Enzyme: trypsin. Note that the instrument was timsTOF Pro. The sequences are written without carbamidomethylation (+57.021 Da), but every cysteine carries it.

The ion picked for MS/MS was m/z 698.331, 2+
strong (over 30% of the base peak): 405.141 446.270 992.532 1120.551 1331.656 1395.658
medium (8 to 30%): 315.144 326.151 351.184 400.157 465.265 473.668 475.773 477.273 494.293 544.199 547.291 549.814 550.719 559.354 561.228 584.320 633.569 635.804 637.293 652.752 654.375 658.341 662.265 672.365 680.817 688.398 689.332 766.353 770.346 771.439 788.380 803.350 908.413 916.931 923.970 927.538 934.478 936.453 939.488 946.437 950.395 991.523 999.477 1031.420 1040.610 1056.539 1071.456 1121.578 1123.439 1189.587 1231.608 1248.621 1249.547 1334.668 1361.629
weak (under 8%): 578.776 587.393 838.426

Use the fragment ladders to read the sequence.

The precursor appears at m/z 698.331 with charge 2+; its neutral mass is 1394.647 Da.

y series from the C-terminal end, starting value H2O + H+ (19.018):
y? 446.270: +427.252 = an unresolved gap
y? 559.354: +113.084 = L/I
y? 688.398: +129.044 = E
y? 991.523: +303.125 = a mass that would fit M(+15.99) + R
y? 1120.551: +129.028 = E
y? 1248.621: +128.070 = Q
Final y -> MH+: 147.03 = M(+15.99)

b series, reading in from the N-terminus, initial value a proton (1.007):
b? 405.141: +404.134 = an unresolved gap
b? 561.228: +156.087 = a mass that would fit R, or G + V
b? 950.395: +389.167 = an unresolved gap
b? 1249.547: +299.152 = a mass that would fit L/I + W
Last b ion to whole peptide (MH+, less water): 128.10 = K

Joining the ladders at b 561.228 and y 688.398: 147.04 = M(+15.99)

The steps fix M[Oxidation]QE[156.087 Da]M[Oxidation]EL[299.152 Da]K, where a mass stands for residues that they leave open. Each L may be isoleucine.

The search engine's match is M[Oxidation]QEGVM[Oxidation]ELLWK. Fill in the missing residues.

GV weighs 156.090, for the gap of 156.087.
LW weighs 299.163, for the gap of 299.152.
Its calculated mass is 1394.657 Da, and the precursor gives 1394.647.

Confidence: high, 99%
What each peak is: 405.141 [b3], 446.270 [y3], 544.199 [b5-NH3], 559.354 [y4], 561.228 [b5], 688.398 [y5], 689.332 [prec-H2O²⁺], 771.439 [y6-CH4SO], 950.395 [b8], 991.523 [y8], 999.477 [b9-CH4SO], 1120.551 [y9], 1231.608 [y10-NH3], 1248.621 [y10], 1249.547 [b10], 1395.658 [prec]